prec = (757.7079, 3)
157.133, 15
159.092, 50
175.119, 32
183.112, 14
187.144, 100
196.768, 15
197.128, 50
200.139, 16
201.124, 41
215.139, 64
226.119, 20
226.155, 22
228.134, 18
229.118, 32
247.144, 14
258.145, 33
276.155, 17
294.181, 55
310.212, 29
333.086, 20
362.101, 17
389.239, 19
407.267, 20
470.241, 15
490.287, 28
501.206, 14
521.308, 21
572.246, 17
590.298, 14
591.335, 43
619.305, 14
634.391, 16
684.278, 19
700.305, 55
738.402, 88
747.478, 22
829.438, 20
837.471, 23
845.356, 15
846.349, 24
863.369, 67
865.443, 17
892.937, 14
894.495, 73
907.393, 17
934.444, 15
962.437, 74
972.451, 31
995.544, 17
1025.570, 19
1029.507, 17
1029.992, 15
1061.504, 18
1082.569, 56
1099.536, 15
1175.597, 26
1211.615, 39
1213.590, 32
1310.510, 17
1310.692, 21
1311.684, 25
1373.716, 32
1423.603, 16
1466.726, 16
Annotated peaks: y(2) +FK = 294.181, y(3) +I = 407.267, y(4) +N = 521.308, y(5) +L = 634.391, y(6) +L = 747.478, y(8) +YD = 1025.570, y(11) +GQY = 1373.716, y(16)^2+ = 972.451, b(2) +IT = 215.139, b(2)-H2O = 197.128, b(3)-H2O = 310.212, b(4)-H2O = 470.241, a(2) = 187.144, internal C[Carbamidomethyl]GD = 333.086
Match: ITIC[Carbamidomethyl]GDTHGQYYDLLNIFK
Reliability: 0.99
Elemental formula: C103H155N25O31S
Calculated mass: 2270.1042 Da
Error: -1.0 ppm
Matched intensity: 27%
Bond coverage: 9 of 18
Protein match: Serine/threonine-protein phosphatase (ppp5c, A0A8C4EX01)
Position in protein: 224-242
Taxon: Dicentrarchus labrax

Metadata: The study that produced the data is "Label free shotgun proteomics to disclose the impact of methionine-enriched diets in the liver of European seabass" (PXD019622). Organism(s): Dicentrarchus labrax. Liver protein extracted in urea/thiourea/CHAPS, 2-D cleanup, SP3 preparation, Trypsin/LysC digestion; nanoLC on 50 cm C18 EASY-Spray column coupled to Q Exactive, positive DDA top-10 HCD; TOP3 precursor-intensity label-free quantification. The sample: material: liver; time: 85 days of feeding. Enzymatic digestion was performed using trypsin. Instrument of acquisition: Q Exactive.